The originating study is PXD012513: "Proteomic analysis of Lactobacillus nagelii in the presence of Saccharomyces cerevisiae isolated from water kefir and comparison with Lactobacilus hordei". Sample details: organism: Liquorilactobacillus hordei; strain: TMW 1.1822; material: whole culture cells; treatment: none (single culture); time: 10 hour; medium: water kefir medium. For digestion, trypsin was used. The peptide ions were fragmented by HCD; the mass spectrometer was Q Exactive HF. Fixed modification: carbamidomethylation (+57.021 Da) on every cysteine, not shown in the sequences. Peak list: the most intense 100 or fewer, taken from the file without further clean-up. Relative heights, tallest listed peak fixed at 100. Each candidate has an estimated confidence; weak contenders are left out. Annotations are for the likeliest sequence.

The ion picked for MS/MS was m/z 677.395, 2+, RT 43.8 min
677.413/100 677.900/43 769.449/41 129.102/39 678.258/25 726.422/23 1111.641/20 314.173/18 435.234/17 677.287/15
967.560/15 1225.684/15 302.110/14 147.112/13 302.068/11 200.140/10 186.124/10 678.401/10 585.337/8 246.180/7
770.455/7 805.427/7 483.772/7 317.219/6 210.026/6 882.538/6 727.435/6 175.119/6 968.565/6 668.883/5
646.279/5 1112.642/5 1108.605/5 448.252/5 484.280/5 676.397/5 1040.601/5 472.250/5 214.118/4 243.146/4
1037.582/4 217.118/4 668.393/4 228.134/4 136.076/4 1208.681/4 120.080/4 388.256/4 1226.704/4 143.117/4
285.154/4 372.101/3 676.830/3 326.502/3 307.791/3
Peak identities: 769.449: y8; 129.102: y1-H2O; 1111.641: y12; 1225.684: y13; 147.112: y1; 186.124: int. VN-CO; 585.337: b6; 246.180: y2; 770.455: y8 isotope; 483.772: b10++; 317.219: y3; 882.538: y9; 668.883: prec-NH3++; 1112.642: y12 isotope; 1108.605: b12; 448.252: b9++; 1040.601: y11; 472.250: b5; 214.118: int. VN; 243.146: b2; 1037.582: b11; 668.393: prec-H2O++; 1208.681: y13-NH3; 388.256: y4; 285.154: int. VNA
Proposed sequence: KNAGTLPVNAAAVK (very strong, 99%)
Bond coverage: 10 of 13 | Source protein: Phosphoglucomutase (BSQ49_03095, A0A3Q8C8Z5) | Residues: 343-356 | Organism: Liquorilactobacillus hordei | Neutral mass: 1352.775 Da | Order not fixed by the main ion series: G4-T5, P7-N9